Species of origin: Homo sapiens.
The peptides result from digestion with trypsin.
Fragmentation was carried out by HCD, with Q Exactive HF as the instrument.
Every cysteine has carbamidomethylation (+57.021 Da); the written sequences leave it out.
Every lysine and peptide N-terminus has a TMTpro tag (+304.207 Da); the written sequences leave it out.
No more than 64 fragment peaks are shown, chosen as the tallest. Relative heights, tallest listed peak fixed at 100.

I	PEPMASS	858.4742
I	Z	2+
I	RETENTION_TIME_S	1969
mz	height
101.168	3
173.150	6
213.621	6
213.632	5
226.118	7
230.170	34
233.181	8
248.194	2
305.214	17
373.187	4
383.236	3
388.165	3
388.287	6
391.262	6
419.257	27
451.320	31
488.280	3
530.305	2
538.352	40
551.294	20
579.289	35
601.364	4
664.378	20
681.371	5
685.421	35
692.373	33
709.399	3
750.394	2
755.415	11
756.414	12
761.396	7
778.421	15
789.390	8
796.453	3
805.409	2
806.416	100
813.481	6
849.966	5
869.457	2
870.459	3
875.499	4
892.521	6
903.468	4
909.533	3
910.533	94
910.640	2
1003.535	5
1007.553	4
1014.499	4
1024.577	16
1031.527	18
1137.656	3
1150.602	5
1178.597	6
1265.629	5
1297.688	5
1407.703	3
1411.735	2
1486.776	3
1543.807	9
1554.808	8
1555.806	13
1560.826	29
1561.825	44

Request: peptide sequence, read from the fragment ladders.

Precursor neutral mass is 1714.934 Da (m/z 858.4742, charge state 2+).

Reading the y ions from the C-terminus, with water plus a proton (19.018) as the start:
y1 451.320: +432.302 = K(+304.21)
y2 538.352: +87.032 = S
y3 685.421: +147.069 = F
y4 813.481: +128.060 = Q
y5 910.533: +97.052 = P
y6 1024.577: +114.044 = N
y7 1137.656: +113.079 = L/I
y8 1297.688: +160.032 = C(+57.02)
From: last y ion; to: whole peptide (MH+); difference: 418.25 = N with the terminal +304.21

b ladder as read from the N-terminus, with a proton (1.007) as the base:
b1 419.257: +418.250 = N with the terminal +304.21
b2 579.289: +160.032 = C(+57.02)
b3 692.373: +113.084 = L/I
b4 806.416: +114.043 = N
b5 903.468: +97.052 = P
b6 1031.527: +128.059 = Q
b7 1178.597: +147.070 = F
b8 1265.629: +87.032 = S
Subtracting water and the last b ion from MH+: 432.30 = K(+304.21)

The match is the peptide NCLNPQFSK. Its calculated mass is 1714.932 Da. The steps do not tell L from I, so the letters chosen there are not shown by the ladders.

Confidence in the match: 0.99
Peaks accounted for: y1 451.320 | y2 538.352 | y3 685.421 | y4 813.481 | y5 910.533 | y6 1024.577 | y7 1137.656 | y8 1297.688 | b1 419.257 | b2 579.289 | b3 692.373 | b4 806.416 | b5 903.468 | b6 1031.527 | b7 1178.597 | b8 1265.629 | y4-17 796.453 | y5-18 892.521 | y6-17 1007.553 | b4-17 789.390 | b6-17 1014.499 | a1 391.262 | a2 551.294 | a3 664.378 | a4 778.421 | a6 1003.535 | a7 1150.602 | precursor-17(2+) 849.966 | internal-PQ 226.118 | internal-PQF 373.187 | internal-CLN 388.165 | whole tag 305.214